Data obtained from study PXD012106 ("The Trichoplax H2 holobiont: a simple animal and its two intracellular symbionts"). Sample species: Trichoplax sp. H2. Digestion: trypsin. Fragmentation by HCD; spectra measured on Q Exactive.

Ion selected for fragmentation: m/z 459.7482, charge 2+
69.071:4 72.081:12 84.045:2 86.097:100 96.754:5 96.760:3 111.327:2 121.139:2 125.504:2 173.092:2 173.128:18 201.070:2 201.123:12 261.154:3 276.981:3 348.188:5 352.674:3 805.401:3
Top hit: ISEQLSGGK, probability 0.98
Calculated monoisotopic mass: 917.4818 Da
Explained intensity: 78%
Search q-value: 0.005
Precursor neutral mass: 917.482 Da
Annotated peaks: [(86.097, "Imm-L/I"), (173.128, "a2+"), (201.123, "b2+"), (348.188, "y4+"), (261.154, "y3+"), (805.401, "y8+"), (84.045, "Imm-E-H2O")]